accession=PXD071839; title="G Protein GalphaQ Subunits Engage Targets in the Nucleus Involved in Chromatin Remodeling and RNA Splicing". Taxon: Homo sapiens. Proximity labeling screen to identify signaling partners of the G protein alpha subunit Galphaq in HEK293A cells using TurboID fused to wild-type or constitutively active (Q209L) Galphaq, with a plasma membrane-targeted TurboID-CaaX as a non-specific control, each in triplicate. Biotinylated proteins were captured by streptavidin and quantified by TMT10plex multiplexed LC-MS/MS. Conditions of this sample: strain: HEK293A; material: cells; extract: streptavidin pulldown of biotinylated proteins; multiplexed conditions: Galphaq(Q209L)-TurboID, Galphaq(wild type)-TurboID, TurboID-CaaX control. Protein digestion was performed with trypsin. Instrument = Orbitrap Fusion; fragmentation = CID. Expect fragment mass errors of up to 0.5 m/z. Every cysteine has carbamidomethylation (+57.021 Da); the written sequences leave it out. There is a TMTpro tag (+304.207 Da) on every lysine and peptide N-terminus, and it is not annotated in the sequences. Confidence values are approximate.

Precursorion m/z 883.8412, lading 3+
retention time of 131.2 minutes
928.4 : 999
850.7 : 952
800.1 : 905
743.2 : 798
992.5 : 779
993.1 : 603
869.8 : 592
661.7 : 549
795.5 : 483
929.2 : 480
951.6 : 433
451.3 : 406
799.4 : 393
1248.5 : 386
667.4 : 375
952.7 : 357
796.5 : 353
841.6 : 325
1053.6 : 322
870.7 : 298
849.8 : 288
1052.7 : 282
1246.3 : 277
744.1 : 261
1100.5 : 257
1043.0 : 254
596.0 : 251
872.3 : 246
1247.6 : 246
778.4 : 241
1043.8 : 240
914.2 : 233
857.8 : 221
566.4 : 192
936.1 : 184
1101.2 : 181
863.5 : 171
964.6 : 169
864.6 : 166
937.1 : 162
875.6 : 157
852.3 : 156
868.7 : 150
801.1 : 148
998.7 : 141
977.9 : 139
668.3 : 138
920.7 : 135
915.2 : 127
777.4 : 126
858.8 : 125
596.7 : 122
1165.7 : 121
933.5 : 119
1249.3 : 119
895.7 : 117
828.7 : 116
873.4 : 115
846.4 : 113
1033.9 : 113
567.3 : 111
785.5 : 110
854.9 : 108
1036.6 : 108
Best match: EKNPLMYLTGVQTDK (near certain, 99%)
Modifications: only the fixed ones
Chemical formula: C100[13C]21H200N22[15N]6O34S
Precursor mass error: -0.4 ppm
Explained intensity: 34%
Backbone bonds with an ion: 9 of 14
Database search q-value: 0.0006
Source protein: Integrin alpha-2 (ITGA2, P17301)
Precursor neutral mass: 2648.502 Da
Ions assigned:
928.4 : 999 "b11 2+"
850.7 : 952 "?"
800.1 : 905 "?"
743.2 : 798 "b7 2+"
992.5 : 779 "b12 2+"
993.1 : 603 "?"
869.8 : 592 "?"
661.7 : 549 "b6 2+"
795.5 : 483 "y4"
929.2 : 480 "?"
951.6 : 433 "y6"
451.3 : 406 "y1"
799.4 : 393 "b8 2+"
1248.5 : 386 "?"
667.4 : 375 "y3"
952.7 : 357 "?"
796.5 : 353 "?"
841.6 : 325 "?"
1053.6 : 322 "?"
870.7 : 298 "?"
849.8 : 288 "?"
1052.7 : 282 "y7"
1246.3 : 277 "?"
744.1 : 261 "?"
1100.5 : 257 "?"
1043.0 : 254 "?"
596.0 : 251 "b5 2+"
872.3 : 246 "?"
1247.6 : 246 "?"
778.4 : 241 "?"
1043.8 : 240 "?"
914.2 : 233 "?"
857.8 : 221 "?"
566.4 : 192 "y2"
936.1 : 184 "?"
1101.2 : 181 "?"
863.5 : 171 "?"
964.6 : 169 "?"
864.6 : 166 "?"
937.1 : 162 "?"
875.6 : 157 "?"
852.3 : 156 "?"
868.7 : 150 "?"
801.1 : 148 "?"
998.7 : 141 "?"
977.9 : 139 "?"
668.3 : 138 "y3 13C"
920.7 : 135 "?"
915.2 : 127 "?"
777.4 : 126 "y4-H2O"
858.8 : 125 "?"
596.7 : 122 "?"
1165.7 : 121 "y8"
933.5 : 119 "?"
1249.3 : 119 "?"
895.7 : 117 "?"
828.7 : 116 "?"
873.4 : 115 "?"
846.4 : 113 "?"
1033.9 : 113 "?"
567.3 : 111 "?"
785.5 : 110 "?"
854.9 : 108 "?"
1036.6 : 108 "?"